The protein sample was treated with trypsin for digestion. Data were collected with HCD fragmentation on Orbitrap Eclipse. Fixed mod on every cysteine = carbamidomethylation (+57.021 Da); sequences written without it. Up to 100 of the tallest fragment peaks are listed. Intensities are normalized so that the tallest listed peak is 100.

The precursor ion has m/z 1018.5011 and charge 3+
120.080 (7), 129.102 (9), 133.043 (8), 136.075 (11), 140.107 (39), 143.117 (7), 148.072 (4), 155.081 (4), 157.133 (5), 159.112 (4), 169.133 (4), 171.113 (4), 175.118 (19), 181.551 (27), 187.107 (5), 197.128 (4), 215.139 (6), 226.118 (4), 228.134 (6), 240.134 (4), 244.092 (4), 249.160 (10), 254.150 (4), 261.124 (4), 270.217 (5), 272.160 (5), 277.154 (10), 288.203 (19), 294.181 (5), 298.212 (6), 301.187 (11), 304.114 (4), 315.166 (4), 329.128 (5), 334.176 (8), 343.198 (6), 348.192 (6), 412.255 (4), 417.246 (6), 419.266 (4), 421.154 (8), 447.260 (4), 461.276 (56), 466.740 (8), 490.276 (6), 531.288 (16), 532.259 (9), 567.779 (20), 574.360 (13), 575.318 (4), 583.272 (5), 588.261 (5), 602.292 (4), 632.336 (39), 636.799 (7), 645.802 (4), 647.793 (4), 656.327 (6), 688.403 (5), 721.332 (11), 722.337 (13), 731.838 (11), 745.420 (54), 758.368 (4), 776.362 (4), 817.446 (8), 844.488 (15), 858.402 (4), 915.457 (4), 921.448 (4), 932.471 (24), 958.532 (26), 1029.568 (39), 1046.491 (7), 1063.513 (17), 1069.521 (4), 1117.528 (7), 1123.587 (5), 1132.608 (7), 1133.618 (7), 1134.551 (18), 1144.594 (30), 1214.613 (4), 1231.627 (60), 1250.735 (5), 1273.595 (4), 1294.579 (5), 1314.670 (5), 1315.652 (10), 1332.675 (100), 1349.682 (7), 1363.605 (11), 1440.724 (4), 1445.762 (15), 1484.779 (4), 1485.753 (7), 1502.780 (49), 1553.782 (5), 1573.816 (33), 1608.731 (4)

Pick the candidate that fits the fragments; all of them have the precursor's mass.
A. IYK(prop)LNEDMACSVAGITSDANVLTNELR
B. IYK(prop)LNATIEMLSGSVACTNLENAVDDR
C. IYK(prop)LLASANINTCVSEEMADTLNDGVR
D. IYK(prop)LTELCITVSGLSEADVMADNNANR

IYK(prop)LNEDMACSVAGITSDANVLTNELR, choice A. Matched ions (b and y): 30 for A, 5 for B, 4 for C and 4 for D.

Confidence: 90%
Assignments: 175.12 (y(1)) | 288.20 (y(2)) | 417.25 (y(3)) | 531.29 (y(4)) | 632.34 (y(5)) | 745.42 (y(6)) | 844.49 (y(7)) | 958.53 (y(8)) | 1029.57 (y(9)) | 1144.59 (y(10)) | 1231.63 (y(11)) | 1332.68 (y(12)) | 1445.76 (y(13)) | 1502.78 (y(14)) | 1573.82 (y(15)) | 277.15 (b(2)) | 461.28 (b(3)) | 574.36 (b(4)) | 688.40 (b(5)) | 817.45 (b(6)) | 932.47 (b(7)) | 466.74 (b(7) 2+) | 1063.51 (b(8)) | 532.26 (b(8) 2+) | 1134.55 (b(9)) | 567.78 (b(9) 2+) | 1294.58 (b(10)) | 647.79 (b(10) 2+) | 776.36 (b(13) 2+) | 1608.73 (b(14)) | 1314.67 (y(12)-H2O) | 1315.65 (y(12)-NH3) | 1484.78 (y(14)-H2O) | 1485.75 (y(14)-NH3) | 1046.49 (b(8)-NH3) | 1117.53 (b(9)-NH3) | 1363.61 (b(11)-H2O) | 731.84 (b(12)-H2O 2+) | 249.16 (a(2)) | 143.12 (int VA-CO) | 159.11 (int SV-CO) | 171.11 (int VA) | 187.11 (int SV) | 197.13 (int IT-H2O) | 215.14 (int IT) | 228.13 (int LN) | 244.09 (int NE) | 254.15 (int GIT-H2O) | 270.22 (int K(prop)L-CO) | 272.16 (int GIT) | 298.21 (int K(prop)L) | 304.11 (int TSD) | 315.17 (int SVAG) | 343.20 (int AGIT) | 348.19 (int YK(prop)) | 412.26 (int K(prop)LN) | 575.32 (int YK(prop)LN) | 133.04 (Imm-C(cam)) | 136.08 (Imm-Y)